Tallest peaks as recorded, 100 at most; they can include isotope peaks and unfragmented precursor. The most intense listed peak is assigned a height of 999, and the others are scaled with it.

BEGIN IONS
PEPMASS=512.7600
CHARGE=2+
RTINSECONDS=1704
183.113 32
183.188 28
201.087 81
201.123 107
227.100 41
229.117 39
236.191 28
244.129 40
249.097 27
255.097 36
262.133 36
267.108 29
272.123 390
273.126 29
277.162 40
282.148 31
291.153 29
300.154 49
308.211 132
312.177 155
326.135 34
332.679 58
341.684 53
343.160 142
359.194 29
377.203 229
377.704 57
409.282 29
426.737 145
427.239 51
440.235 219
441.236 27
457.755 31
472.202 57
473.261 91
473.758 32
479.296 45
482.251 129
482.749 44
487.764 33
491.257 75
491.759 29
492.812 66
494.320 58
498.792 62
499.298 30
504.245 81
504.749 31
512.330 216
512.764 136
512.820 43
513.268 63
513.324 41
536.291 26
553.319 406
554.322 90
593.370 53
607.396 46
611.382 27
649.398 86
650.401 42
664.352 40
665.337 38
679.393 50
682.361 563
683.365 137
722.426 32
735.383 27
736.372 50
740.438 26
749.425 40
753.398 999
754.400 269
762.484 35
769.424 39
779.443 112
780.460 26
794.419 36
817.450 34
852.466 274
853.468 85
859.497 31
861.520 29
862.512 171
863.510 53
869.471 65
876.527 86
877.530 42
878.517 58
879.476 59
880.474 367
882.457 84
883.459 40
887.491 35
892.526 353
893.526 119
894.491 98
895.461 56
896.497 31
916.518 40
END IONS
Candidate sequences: {"(carb)-EVAELQHR": "99%"}
PTMs: carbamylation on the N-terminus
Calculated monoisotopic mass: 1023.5098 Da
Matched intensity: 55%
Fragment annotation: int. AE (201.087) | a2 (244.129) | b2 (272.123) | b2 isotope (273.126) | y4++ (277.162) | int. VAE (300.154) | y2 (312.177) | y5-H2O++ (332.679) | y5++ (341.684) | b3 (343.160) | y6++ (377.203) | y6++ isotope (377.704) | y7++ (426.737) | y7++ isotope (427.239) | y3 (440.235) | y3 isotope (441.236) | b4 (472.202) | precursor-NH3++ (504.245) | precursor-NH3++ isotope (504.749) | precursor++ (512.764) | precursor++ isotope (513.268) | y4-NH3 (536.291) | y4 (553.319) | y4 isotope (554.322) | y5-H2O (664.352) | y5-NH3 (665.337) | y5 (682.361) | y5 isotope (683.365) | y6-H2O (735.383) | y6-NH3 (736.372) | y6 (753.398) | y6 isotope (754.400) | y7 (852.466) | y7 isotope (853.468)

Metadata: The sample material stems from Homo sapiens. Conditions of this sample: strain: BT-474; material: cultured breast cancer cells; extract: full proteome, hydrophilic strong anion exchange fractionation; fraction: 10. Digested with trypsin. Fragmentation technique: HCD.